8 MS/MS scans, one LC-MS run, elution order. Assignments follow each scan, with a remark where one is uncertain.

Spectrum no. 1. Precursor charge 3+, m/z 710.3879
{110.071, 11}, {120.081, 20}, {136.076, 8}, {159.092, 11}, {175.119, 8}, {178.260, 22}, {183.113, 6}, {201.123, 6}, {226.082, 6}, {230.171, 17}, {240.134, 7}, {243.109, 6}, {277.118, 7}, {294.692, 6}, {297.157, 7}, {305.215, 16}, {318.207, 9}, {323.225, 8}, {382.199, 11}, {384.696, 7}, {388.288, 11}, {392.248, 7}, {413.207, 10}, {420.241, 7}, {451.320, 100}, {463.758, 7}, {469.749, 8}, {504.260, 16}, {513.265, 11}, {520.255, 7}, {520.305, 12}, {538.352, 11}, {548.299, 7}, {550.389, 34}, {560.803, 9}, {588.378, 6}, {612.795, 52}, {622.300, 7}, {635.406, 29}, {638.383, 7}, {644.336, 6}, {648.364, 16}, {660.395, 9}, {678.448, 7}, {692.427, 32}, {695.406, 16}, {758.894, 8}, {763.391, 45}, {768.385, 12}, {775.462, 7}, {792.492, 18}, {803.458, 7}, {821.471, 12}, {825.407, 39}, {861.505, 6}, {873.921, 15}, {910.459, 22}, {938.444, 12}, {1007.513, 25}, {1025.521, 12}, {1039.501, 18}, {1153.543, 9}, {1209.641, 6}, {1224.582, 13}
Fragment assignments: imm F at 120.081; whole tag at 305.215; b1 at 392.248; y1 at 451.320; b2 at 520.305; y2 at 550.389; b3 at 648.364; y3 at 678.448; b4 at 763.391; y4-NH3 at 775.462; y4 at 792.492; b5 at 910.459; b6 at 1039.501; b7 at 1153.543; b8 at 1224.582
ID: [+304.2071]-SQQDFENALNQVK[+304.2071] [0.99]
Theoretical neutral mass: 2128.1410 Da
Protein's organism: Mus musculus
Peptide ends: one end was not made by the enzyme
Order taken from the database: none

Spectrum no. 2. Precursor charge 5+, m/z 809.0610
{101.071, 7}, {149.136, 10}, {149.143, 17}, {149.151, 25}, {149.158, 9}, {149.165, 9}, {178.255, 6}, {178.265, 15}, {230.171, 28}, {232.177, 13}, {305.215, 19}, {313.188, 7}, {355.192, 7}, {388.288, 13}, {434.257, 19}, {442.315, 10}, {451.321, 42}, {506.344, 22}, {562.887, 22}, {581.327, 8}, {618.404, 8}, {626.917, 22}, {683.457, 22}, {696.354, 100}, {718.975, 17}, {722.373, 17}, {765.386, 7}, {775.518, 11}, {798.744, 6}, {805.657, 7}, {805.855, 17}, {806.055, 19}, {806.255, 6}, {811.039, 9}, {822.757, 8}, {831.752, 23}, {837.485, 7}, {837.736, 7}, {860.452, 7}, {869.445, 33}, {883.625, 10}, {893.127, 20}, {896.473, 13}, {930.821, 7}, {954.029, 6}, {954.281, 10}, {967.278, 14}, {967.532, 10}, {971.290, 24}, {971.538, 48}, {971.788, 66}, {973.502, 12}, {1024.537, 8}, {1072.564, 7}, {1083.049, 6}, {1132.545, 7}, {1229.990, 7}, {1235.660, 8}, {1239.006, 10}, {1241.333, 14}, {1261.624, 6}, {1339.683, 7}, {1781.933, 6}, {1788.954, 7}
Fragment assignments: imm Q at 101.071; whole tag at 305.215; b1 at 434.257; y2²⁺ at 442.315; y1 at 451.321; y3²⁺ at 506.344; y4²⁺ at 562.887; b2 at 581.327; y5-NH3²⁺ at 618.404; y5²⁺ at 626.917; y6²⁺ at 683.457; y2 at 883.625
ID: [+304.2071]-EFEM[+15.9949]SNLQSK[+304.2071]IEDEQAIGIQLQK[+304.2071]K[+304.2071] selected as M+2 [0.85]
Theoretical neutral mass: 4038.2454 Da
Protein's organism: Mus musculus
Order taken from the database: E3-G18

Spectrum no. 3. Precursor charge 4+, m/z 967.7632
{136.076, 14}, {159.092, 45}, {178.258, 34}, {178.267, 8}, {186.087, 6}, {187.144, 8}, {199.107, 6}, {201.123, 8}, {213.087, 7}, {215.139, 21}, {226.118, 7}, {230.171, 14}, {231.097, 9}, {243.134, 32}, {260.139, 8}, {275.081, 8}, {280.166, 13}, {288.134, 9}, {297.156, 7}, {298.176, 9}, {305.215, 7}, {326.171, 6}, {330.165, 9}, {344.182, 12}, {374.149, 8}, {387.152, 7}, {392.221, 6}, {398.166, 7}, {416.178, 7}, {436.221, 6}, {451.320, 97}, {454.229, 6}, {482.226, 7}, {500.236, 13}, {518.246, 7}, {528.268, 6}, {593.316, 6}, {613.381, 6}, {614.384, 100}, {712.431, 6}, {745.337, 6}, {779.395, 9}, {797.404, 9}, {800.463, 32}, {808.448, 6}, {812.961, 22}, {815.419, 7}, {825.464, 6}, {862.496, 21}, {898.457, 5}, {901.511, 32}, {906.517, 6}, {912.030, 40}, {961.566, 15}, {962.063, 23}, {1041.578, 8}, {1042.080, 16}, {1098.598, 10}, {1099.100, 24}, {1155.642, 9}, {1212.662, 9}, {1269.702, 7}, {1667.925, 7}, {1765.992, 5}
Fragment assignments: imm Y at 136.076; imm W at 159.092; GQ internal at 186.087; PT internal at 199.107; TV internal at 201.123; ET-H2O internal at 213.087; a2 at 215.139; PQ internal at 226.118; ET internal at 231.097; b2 at 243.134; TW-CO internal at 260.139; NC[+57.0215] internal at 275.081; PTV-H2O internal at 280.166; TW internal at 288.134; PQA internal at 297.156; PTV internal at 298.176; whole tag at 305.215; b3-H2O at 326.171; VTE internal at 330.165; b3 at 344.182; NC[+57.0215]V internal at 374.149; y3-NH3²⁺ at 392.221; TEGQ internal at 416.178; y1 at 451.320; b5-H2O at 500.236; b5 at 518.246; PTVTE internal at 528.268; y2 at 614.384; b8-H2O at 797.404; y3 at 800.463; y11²⁺ at 812.961; b8 at 815.419; y12²⁺ at 862.496; b9-H2O at 898.457; y4 at 901.511; y13²⁺ at 912.030; y14²⁺ at 961.566; y14²⁺ 13C at 962.063; y15²⁺ at 1041.578; y15²⁺ 13C at 1042.080; y16²⁺ at 1098.598; y16²⁺ 13C at 1099.100; y18²⁺ at 1212.662
ID: IETSSPTVTEGQTLDLNC[+57.0215]VVVGRPQATITWYK[+304.2071] [0.90]
Theoretical neutral mass: 3867.0049 Da
Protein's organism: Mus musculus
Order taken from the database: I1-E2, P6-V8, T9-L14, D15-L16, G22-I28

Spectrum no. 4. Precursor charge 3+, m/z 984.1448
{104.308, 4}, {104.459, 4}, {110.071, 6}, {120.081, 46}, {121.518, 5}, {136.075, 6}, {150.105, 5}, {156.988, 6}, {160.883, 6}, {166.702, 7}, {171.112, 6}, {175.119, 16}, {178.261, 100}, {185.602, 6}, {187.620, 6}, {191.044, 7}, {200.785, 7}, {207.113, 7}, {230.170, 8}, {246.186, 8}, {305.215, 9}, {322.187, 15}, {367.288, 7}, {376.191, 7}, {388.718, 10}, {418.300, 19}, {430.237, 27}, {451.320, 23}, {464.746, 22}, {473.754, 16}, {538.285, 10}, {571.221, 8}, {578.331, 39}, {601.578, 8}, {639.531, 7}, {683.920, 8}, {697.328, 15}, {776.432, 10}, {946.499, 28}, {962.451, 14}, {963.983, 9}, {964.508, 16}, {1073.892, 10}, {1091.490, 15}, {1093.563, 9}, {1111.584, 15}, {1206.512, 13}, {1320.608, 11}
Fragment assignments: imm H at 110.071; imm F at 120.081; imm Y at 136.075; y1 at 175.119; whole tag at 305.215; y2 at 322.187; b1 at 418.300; b2 at 578.331; y5-CH4SO at 697.328; b4 at 776.432; b6-H2O at 946.499; y7-CH4SO at 962.451; b6 at 964.508; y8-CH4SO at 1091.490; b7-H2O at 1093.563; b7 at 1111.584
ID: [+304.2071]-LC[+57.0215]PTTSFLVENLDEHQM[+15.9949]YEFR selected as M+1 [0.85]
Theoretical neutral mass: 2948.4009 Da
Protein's organism: Mus musculus
Order taken from the database: P3-T4, T5-S6, L8-E19

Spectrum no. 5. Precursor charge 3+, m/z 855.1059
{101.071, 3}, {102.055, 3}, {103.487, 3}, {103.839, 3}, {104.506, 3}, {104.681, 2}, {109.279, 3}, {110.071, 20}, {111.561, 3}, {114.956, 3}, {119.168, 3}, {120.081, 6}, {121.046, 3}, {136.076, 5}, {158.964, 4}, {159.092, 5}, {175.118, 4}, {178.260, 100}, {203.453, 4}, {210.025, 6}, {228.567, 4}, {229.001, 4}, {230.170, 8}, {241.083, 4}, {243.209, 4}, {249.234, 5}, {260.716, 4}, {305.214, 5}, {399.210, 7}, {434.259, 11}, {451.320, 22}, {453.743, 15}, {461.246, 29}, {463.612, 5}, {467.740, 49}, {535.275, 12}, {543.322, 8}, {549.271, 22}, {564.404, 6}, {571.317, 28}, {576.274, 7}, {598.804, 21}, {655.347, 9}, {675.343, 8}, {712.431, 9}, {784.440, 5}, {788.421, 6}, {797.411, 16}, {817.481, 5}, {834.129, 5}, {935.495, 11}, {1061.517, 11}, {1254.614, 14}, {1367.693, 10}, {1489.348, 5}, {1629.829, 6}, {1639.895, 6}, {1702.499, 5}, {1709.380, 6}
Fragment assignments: imm E at 102.055; imm H at 110.071; imm F at 120.081; imm Y at 136.076; imm W at 159.092; y1 at 175.118; whole tag at 305.214; b4²⁺ at 399.210; b1 at 434.259; y5 at 461.246; b5²⁺ at 467.740; a2 at 543.322; b6²⁺ at 549.271; b2 at 571.317; y6 at 576.274; b7²⁺ at 598.804; b8²⁺ at 655.347; y7 at 675.343; y8 at 788.421; b4 at 797.411; y9 at 935.495; y11 at 1254.614; y12 at 1367.693; y14 at 1629.829
ID: [+304.2071]-EHPEHYVLEW[+3.9949]FLVDGTGAR [0.90]
Theoretical neutral mass: 2562.2828 Da
Protein's organism: Mus musculus
Order taken from the database: P3-E4, E9-W10, G15-A18

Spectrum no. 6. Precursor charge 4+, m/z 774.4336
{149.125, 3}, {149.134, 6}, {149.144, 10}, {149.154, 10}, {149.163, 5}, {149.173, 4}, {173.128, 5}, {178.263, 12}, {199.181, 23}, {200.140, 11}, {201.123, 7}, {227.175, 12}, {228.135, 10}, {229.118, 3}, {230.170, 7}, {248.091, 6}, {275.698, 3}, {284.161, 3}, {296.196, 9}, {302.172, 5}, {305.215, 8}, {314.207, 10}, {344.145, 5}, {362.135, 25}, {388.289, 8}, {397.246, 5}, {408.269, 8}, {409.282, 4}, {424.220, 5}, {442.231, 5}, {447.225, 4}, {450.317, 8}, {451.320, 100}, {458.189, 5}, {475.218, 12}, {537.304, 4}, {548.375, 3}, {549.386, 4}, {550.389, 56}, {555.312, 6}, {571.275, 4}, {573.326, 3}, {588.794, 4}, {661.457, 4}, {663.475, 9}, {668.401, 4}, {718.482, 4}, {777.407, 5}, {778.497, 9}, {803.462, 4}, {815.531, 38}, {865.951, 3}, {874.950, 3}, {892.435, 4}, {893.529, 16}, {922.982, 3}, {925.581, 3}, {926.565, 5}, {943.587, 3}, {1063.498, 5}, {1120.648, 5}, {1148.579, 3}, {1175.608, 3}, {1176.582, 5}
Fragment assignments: IS-CO internal at 173.128; a2 at 199.181; NI-CO internal at 200.140; IS internal at 201.123; b2 at 227.175; NI internal at 228.135; LD internal at 229.118; y2²⁺ at 275.698; SLT-H2O internal at 284.161; b3-H2O at 296.196; SLT internal at 302.172; whole tag at 305.215; b3 at 314.207; LDD internal at 344.145; b4-H2O at 409.282; y1 at 451.320; LDDN internal at 458.189; y2 at 550.389; y3 at 663.475; b7-H2O at 668.401; DDNK[+304.2071] internal at 777.407; y4 at 778.497; y5 at 893.529; b15-NH3²⁺ at 922.982; y7 at 1120.648
ID: LISLTSALDDNK[+304.2071]DGNINIDDLVK[+304.2071] [0.90]
Theoretical neutral mass: 3093.7055 Da
Protein's organism: Mus musculus
Order taken from the database: L4-I16, N17-I18

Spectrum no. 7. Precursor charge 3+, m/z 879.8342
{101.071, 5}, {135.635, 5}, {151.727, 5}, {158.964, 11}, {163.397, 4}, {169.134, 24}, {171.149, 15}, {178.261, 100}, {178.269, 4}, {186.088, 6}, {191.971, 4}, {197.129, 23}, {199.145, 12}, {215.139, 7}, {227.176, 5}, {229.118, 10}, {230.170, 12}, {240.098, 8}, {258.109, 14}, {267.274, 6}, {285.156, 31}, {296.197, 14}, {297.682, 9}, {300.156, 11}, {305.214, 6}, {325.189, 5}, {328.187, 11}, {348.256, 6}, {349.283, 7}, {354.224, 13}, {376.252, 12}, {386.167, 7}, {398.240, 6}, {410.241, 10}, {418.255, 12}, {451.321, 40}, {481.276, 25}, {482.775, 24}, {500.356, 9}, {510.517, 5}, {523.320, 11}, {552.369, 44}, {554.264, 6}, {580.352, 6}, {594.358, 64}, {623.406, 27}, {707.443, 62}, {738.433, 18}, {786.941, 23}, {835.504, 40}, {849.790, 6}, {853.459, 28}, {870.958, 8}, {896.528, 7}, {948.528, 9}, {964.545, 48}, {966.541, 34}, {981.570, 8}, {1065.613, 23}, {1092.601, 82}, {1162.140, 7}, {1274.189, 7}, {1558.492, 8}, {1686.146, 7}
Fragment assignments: imm Q at 101.071; PV-CO internal at 169.134; VV-CO internal at 171.149; NA internal at 186.088; PV internal at 197.129; VV internal at 199.145; ID internal at 229.118; QE-H2O internal at 240.098; QE internal at 258.109; VNA internal at 285.156; PVV internal at 296.197; whole tag at 305.214; QPV internal at 325.189; VID internal at 328.187; a1 at 348.256; b1 at 376.252; QEQ internal at 386.167; NAVI internal at 398.240; PVVN internal at 410.241; y1 at 451.321; PVVNA internal at 481.276; b2 at 523.320; y2 at 552.369; b3 at 594.358; y3 at 623.406; b4 at 707.443; y4 at 738.433; b5 at 835.504; y5 at 853.459; y6-H2O at 948.528; b6 at 964.545; y6 at 966.541; y7 at 1065.613; b7 at 1092.601
ID: [+304.2071]-AFALQEQPVVNAVIDDATK[+304.2071] [0.99]
Theoretical neutral mass: 2636.4671 Da
Protein's organism: Mus musculus
Peptide ends: one end was not made by the enzyme
Order taken from the database: P8-A12

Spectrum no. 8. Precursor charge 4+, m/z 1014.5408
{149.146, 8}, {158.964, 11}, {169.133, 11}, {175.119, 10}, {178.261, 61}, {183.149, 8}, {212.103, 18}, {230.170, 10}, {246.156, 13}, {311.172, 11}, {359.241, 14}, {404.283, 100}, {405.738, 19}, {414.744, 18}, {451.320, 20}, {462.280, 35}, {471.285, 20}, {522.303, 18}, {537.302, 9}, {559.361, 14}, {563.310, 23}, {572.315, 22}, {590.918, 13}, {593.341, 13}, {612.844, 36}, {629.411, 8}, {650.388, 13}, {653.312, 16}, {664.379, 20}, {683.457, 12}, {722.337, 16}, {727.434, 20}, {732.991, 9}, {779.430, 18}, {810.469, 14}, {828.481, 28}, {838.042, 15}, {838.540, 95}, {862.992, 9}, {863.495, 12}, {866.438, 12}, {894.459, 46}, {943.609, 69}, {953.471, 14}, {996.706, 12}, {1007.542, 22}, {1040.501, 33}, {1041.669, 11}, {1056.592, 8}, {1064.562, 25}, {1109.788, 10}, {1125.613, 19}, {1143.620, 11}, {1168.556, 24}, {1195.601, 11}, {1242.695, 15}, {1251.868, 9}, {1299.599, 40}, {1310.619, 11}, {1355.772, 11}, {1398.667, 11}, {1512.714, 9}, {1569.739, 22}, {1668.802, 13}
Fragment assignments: PNV internal at 311.172; y1 at 451.320; b2 at 537.302; y10³⁺ at 559.361; y5²⁺ at 590.918; y12³⁺ at 629.411; b3 at 650.388; y7²⁺ at 683.457; y8²⁺ at 732.991; b4 at 779.430; y10²⁺ at 838.540; b5 at 894.459; y12²⁺ at 943.609; y3 at 996.706; b6 at 1007.542; y14²⁺ at 1041.669; b7 at 1064.562; y4 at 1109.788; y6 at 1251.868
ID: [+304.2071]-TMLEDLGM[+15.9949]DNEGDDDPVPLPNVNAAILK[+304.2071]K[+304.2071] selected as M+2 [0.45] / [+304.2071]-TMLEDLGMDNEGDDDP[+15.9949]VPLPNVNAAILK[+304.2071]K[+304.2071] selected as M+2 [0.30] / [+304.2071]-TMLEDLGM[+15.9949]DDEGDDDPVPLPNVNAAILK[+304.2071]K[+304.2071] selected as M+1 [0.15] / [+304.2071]-TMLEDLGM[+15.9949]DN[+0.9840]EGDDDPVPLPNVNAAILK[+304.2071]K[+304.2071] selected as M+1 [0.10]

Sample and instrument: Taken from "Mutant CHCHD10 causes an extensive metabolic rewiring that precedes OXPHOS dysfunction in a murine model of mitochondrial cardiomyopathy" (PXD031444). Species of origin: Mus musculus. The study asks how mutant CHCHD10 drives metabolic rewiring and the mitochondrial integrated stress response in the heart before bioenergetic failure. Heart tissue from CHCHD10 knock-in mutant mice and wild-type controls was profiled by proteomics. Recorded for this sample: material: heart. Protein cleavage by trypsin. Acquisition: HCD on Orbitrap Fusion Lumos.